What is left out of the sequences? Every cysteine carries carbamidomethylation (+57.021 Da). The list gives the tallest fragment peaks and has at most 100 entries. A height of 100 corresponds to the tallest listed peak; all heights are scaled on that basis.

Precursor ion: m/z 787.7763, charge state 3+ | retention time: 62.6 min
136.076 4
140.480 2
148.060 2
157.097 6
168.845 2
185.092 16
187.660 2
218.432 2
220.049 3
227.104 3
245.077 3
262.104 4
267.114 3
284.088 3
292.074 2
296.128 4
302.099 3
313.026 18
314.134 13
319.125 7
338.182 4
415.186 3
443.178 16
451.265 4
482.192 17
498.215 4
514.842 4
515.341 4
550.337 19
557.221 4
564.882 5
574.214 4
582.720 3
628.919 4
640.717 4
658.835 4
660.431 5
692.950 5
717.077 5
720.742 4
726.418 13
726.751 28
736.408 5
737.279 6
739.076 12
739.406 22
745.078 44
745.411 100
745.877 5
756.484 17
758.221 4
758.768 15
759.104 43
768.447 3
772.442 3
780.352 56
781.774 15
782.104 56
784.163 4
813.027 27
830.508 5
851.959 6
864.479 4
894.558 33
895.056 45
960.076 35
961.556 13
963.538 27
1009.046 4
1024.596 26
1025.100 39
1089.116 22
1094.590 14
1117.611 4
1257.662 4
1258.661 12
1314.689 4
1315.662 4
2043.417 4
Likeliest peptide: SPEEMYIQQKVRVLLMLRK (confidence 0.90)
Share of listed intensity explained: 45%; Backbone bonds with an ion: 9 of 18; Source protein: Beta-catenin-interacting protein 1 (CTNNBIP1, Q9NSA3); Residues: 10-28; Residues whose order the peaks leave open: Q8-V11, R12-L14, L15-K19
Fragment assignments: 136.08 is imm(Y) | 157.10 is a2 | 185.09 is b2 | 296.13 is b3-H2O | 314.13 is b3 | 415.19 is a4 | 443.18 is b4 | 514.84 is y8²⁺ | 515.34 is y8²⁺ 13C | 574.21 is b5 | 660.43 is y5 | 726.42 is y17³⁺ | 726.75 is y17³⁺ 13C | 737.28 is b6 | 756.48 is y12²⁺ | 758.77 is y18³⁺ | 781.77 is precursor-H2O³⁺ | 782.10 is precursor-NH3³⁺ | 813.03 is y13²⁺ | 894.56 is y14²⁺ | 895.06 is y14²⁺ 13C | 960.08 is y15²⁺ | 1024.60 is y16²⁺ | 1025.10 is y16²⁺ 13C | 1089.12 is y17²⁺

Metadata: The sample originates from Homo sapiens. Protease for the digest: trypsin. The method of fragmentation was HCD.